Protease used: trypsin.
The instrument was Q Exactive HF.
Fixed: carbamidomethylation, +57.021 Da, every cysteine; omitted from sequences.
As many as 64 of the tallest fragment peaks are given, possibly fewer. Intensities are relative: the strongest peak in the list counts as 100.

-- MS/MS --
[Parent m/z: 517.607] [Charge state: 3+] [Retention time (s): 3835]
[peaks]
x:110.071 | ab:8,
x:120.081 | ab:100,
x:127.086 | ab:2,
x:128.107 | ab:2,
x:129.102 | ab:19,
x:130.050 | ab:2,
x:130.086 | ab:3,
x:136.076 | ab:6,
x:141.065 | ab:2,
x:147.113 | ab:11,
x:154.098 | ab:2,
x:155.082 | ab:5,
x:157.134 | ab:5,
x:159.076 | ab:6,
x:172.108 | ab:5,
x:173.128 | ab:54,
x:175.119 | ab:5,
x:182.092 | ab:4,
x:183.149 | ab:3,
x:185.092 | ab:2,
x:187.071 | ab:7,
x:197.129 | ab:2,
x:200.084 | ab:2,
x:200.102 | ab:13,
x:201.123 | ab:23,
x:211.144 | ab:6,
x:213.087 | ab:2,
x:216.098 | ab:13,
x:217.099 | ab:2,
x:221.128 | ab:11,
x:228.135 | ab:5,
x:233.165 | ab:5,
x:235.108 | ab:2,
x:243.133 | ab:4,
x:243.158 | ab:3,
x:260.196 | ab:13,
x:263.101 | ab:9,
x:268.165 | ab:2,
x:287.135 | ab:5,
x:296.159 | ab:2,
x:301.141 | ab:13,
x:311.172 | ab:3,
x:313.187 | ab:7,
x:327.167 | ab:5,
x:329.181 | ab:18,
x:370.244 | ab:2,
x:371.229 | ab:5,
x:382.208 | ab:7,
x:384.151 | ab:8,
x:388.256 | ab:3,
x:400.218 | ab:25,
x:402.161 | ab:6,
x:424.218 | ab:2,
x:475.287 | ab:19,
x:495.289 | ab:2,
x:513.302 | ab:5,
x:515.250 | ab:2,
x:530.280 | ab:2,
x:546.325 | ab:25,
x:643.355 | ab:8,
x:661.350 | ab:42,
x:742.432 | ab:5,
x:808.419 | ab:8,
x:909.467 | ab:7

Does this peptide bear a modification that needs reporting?
The answer is no.

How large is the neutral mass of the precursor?
The neutral mass is 1549.799 Da, from (m/z − 1.00728) × 3.

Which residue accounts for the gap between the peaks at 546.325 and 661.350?
With a residue mass of 115.027, aspartate (D) matches the gap of 115.025.

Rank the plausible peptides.
- TVQAIETFDASQLK 99%

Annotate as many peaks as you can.
* 120.081 = imm(F)
* 129.102 = y1-H2O
* 130.086 = y1-NH3
* 141.065 = internal-AS-H2O
* 147.113 = y1
* 159.076 = internal-AS
* 172.108 = internal-QA-CO
* 173.128 = a2
* 187.071 = internal-DA
* 200.102 = internal-QA
* 201.123 = b2
* 216.098 = internal-SQ
* 228.135 = internal-VQ
* 235.108 = internal-FD-CO
* 243.133 = internal-IE
* 260.196 = y2
* 263.101 = internal-FD
* 287.135 = internal-ASQ
* 311.172 = b3-H2O
* 313.187 = internal-QAI
* 329.181 = b3
* 370.244 = y3-H2O
* 371.229 = y3-NH3
* 382.208 = b4-H2O
* 388.256 = y3
* 400.218 = b4
* 402.161 = internal-DASQ
* 475.287 = y4
* 495.289 = b5-H2O
* 513.302 = b5
* 546.325 = y5
* 661.350 = y6
* 808.419 = y7
* 909.467 = y8

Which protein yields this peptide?
Thymosin beta (DPMN_113171, A0A9D4KH13), residues 43 to 56.

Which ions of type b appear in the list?
b2, b3, b4 and b5.